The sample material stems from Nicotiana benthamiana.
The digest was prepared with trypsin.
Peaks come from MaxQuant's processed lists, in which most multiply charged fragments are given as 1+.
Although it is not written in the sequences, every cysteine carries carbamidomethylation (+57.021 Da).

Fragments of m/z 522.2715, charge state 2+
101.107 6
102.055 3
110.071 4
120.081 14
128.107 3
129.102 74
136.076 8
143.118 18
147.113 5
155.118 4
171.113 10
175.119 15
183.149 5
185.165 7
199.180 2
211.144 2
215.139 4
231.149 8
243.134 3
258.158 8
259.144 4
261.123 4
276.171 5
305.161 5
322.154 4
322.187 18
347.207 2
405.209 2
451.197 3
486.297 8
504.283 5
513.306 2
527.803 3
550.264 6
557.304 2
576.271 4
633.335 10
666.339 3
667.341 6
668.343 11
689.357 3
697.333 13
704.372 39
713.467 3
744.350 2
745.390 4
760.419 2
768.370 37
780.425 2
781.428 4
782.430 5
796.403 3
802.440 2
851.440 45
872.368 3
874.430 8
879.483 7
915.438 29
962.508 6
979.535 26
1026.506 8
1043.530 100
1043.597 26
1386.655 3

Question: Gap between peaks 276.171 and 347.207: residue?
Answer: The spacing comes out at 71.036. That corresponds to alanine (A), residue mass 71.037.

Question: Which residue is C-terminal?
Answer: Arginine, written R.

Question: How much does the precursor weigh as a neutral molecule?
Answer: Multiplying (m/z − 1.00728) by 2 gives a neutral mass of 1042.528 Da.

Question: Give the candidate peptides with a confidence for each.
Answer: KFAFVEM[Oxidation]R [confident, 99%]

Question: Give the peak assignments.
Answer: a1 = 101.107, Imm-E = 102.055, Imm-F = 120.081, y1 = 175.119, b2-H2O = 258.158, b2-NH3 = 259.144, b2 = 276.171, y2 = 322.154, b3 = 347.207, y3 = 451.197, y4 = 550.264, y5-CH4SO = 633.335, y5 = 697.333, b6-H2O = 704.372, y6 = 768.370, y7-CH4SO = 851.440, y7 = 915.438, prec = 1043.530